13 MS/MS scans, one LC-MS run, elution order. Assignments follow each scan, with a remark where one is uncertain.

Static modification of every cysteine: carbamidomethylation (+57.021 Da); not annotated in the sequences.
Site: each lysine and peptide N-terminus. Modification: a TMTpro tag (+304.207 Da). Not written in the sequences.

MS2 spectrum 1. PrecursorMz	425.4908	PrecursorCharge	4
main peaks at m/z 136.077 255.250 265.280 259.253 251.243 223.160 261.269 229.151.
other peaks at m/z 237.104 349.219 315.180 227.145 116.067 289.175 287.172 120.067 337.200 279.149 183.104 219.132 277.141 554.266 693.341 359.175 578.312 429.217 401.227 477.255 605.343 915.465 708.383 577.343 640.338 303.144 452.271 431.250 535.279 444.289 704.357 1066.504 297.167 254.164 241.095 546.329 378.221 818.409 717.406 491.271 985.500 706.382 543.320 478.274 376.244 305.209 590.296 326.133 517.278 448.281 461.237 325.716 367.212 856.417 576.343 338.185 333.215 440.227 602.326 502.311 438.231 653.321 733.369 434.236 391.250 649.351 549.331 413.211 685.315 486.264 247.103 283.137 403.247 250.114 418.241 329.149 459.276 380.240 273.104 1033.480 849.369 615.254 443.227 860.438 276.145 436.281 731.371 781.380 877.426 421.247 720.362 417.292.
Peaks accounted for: -
First choice: unknown

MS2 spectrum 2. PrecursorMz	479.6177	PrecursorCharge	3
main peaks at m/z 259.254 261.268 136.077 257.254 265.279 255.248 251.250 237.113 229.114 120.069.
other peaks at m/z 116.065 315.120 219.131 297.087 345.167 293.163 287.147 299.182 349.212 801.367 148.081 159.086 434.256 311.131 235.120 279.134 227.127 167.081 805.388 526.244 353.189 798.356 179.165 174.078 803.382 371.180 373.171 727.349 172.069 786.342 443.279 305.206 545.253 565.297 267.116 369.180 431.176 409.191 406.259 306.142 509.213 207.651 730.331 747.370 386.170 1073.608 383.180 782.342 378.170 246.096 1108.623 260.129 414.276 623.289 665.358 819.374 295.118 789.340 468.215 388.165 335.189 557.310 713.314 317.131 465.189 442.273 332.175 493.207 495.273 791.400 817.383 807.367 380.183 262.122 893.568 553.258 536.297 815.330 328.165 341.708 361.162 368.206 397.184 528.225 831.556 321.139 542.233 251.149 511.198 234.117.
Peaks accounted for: -
First choice: unknown

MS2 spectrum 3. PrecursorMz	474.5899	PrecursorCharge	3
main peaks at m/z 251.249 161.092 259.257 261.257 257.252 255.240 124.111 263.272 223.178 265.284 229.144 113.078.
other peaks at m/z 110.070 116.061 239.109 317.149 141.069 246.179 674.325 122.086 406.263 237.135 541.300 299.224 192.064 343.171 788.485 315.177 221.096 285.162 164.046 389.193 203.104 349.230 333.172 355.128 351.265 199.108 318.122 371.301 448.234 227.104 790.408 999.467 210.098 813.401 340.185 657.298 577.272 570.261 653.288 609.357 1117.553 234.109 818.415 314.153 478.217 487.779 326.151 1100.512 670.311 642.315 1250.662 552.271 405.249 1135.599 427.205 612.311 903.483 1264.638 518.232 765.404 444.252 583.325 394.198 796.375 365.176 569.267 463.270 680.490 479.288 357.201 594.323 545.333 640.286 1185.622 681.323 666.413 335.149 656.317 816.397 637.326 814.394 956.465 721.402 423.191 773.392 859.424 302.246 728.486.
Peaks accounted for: y2 +CR 335.149; y3 +L 448.234; y4 +E 577.272; y5 +P 674.325; b1 +T 406.263; y2-NH3 318.122; y5-H2O 656.317; y5-NH3 657.298; y6-NH3 813.401; y8-NH3 999.467
First choice: TGERPELCR 80%

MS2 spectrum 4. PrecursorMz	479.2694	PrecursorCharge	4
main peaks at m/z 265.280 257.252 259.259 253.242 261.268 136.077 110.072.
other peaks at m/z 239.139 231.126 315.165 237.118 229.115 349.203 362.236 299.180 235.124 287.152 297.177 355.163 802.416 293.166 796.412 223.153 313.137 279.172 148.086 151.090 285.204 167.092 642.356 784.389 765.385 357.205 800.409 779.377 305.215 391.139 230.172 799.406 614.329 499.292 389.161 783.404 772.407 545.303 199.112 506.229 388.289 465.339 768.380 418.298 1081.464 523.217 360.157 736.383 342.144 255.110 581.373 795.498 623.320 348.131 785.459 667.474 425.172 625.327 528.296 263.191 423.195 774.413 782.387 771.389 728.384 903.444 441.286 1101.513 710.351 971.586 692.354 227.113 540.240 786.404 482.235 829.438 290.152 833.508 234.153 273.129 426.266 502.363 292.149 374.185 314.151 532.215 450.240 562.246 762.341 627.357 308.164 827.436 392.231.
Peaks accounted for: y4 545.303; y5 +P 642.356; y6 +E 771.389; b1 +G 362.236; b2 +H 499.292; b3 +D 614.329; y5-NH3 625.327; immonium H 110.072; tag ion 305.215
First choice: GHDPKEPEQLR 30%

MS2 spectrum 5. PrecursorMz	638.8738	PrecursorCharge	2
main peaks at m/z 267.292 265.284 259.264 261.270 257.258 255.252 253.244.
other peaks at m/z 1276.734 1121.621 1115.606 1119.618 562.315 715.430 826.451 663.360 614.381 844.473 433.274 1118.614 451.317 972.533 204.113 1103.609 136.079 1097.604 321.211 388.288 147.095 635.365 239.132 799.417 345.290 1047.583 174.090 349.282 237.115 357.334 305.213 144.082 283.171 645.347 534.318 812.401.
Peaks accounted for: -
First choice: none found

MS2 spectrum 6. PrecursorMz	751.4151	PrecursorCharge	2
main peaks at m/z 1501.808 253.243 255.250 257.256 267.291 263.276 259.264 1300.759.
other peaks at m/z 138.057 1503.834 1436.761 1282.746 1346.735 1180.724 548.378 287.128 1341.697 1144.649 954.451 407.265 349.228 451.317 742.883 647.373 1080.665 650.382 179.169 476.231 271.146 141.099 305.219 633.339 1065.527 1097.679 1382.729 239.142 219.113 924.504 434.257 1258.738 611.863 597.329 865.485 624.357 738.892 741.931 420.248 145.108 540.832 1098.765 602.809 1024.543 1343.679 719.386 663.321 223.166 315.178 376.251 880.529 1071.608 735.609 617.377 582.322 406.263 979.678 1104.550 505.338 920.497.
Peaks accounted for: -
First choice: none found

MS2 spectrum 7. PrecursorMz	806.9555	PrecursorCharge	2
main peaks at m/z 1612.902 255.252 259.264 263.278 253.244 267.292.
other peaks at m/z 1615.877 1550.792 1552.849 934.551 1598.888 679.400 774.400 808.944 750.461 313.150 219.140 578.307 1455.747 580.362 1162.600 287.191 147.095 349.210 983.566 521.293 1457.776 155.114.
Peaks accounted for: y2 +EK 580.362; y4 +AV 750.461; y6 +PS 934.551; b2 +SE 521.293; b3 +G 578.307; b9 1162.600; p 1612.902
First choice: SEGTPSAVEK 90%
Mods: only the fixed ones
Chemical formula: C57[13C]14H119N13[15N]4O24

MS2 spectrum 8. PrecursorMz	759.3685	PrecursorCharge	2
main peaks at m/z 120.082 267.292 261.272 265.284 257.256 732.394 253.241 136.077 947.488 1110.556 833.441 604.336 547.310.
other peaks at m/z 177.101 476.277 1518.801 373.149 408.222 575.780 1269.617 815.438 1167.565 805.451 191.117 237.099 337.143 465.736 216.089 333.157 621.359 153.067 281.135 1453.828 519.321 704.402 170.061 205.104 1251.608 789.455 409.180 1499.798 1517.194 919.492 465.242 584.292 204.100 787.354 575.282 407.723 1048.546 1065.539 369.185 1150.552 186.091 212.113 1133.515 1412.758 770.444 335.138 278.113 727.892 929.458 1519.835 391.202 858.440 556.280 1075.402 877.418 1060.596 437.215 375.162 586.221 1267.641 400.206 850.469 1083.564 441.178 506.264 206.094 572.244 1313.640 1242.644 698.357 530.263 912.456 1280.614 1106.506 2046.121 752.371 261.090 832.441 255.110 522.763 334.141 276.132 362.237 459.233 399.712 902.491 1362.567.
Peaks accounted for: -
First choice: unidentified

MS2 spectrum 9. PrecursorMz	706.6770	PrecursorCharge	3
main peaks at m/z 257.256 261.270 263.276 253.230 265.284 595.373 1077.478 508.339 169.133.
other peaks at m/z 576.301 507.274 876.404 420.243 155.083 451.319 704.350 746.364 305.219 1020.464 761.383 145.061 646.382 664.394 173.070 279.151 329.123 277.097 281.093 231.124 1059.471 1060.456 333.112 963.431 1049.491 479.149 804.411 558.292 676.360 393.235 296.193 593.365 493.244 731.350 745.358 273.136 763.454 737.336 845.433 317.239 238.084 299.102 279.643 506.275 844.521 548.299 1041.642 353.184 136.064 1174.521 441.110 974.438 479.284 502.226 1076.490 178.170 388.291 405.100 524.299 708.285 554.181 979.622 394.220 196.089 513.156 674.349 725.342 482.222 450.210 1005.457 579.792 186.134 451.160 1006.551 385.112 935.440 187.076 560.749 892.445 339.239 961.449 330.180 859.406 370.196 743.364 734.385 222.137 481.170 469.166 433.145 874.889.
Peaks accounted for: -
First choice: not identified

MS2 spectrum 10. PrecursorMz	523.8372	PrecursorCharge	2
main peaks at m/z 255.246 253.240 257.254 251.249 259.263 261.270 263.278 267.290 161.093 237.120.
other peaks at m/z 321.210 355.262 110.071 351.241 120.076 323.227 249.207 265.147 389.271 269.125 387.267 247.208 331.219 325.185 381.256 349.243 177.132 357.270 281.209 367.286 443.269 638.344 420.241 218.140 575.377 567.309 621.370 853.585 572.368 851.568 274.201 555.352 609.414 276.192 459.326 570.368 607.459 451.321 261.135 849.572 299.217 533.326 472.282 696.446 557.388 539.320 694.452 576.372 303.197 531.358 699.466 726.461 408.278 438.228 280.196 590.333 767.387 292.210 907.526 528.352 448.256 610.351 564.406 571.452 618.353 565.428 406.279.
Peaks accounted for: -
First choice: unassigned

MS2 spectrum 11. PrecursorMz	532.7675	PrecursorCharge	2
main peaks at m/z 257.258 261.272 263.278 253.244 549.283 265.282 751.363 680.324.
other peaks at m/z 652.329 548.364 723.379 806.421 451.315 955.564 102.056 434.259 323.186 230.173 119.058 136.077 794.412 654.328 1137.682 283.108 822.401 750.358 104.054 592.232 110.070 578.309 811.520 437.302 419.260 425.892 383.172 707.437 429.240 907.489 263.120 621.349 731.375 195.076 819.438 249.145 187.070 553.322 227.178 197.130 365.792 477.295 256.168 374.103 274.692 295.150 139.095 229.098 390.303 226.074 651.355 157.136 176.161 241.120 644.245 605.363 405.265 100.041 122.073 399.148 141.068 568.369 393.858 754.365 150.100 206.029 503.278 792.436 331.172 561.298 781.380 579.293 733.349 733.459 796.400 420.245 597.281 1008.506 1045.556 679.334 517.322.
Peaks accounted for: -
First choice: no confident match

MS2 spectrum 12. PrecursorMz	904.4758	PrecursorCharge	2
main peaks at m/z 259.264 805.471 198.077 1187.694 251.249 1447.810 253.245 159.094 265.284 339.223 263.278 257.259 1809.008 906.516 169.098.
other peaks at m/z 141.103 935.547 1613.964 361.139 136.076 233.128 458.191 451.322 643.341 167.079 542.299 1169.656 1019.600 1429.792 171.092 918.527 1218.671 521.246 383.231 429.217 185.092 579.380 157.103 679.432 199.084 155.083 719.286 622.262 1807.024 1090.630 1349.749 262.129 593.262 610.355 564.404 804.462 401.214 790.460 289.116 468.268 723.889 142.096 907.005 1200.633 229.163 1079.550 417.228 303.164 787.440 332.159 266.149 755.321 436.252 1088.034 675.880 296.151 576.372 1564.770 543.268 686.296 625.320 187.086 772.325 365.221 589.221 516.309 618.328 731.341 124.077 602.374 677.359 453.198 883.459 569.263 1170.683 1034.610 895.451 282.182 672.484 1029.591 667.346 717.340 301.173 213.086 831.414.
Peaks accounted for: -
First choice: unknown

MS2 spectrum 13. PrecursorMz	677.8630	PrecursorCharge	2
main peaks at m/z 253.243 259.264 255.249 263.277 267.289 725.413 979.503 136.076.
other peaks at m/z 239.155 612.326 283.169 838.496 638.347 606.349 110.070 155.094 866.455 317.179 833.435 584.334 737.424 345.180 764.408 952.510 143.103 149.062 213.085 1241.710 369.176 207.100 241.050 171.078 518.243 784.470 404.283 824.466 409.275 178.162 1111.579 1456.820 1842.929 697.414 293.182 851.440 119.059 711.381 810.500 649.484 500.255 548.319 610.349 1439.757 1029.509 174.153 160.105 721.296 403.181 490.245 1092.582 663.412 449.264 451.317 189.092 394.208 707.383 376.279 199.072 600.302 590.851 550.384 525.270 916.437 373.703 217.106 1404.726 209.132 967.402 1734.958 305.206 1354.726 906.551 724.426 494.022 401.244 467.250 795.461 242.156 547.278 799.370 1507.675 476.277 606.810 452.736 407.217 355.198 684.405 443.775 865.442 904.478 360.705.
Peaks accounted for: -
First choice: no confident match

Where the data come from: Biological source: Cricetulus griseus. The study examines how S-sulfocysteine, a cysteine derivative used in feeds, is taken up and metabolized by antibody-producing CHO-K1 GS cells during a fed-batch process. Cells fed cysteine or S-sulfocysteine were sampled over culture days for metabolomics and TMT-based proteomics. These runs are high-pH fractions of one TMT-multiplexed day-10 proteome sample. Cell pellets lysed in RIPA, reduced/alkylated, on-bead trypsin digestion (KingFisher), TMTpro 16plex labeling, mixed, high-pH reversed-phase fractionation; nanoLC on Aurora C18 column with timsTOF Pro in DDA-PASEF positive mode. Sample details: run type: fraction series; strain: CHO-K1 GS; material: cells; extract: tryptic peptides, high pH reversed-phase fraction; fraction: fraction 2. The peptides result from digestion with trypsin. The spectra were recorded on timsTOF Pro.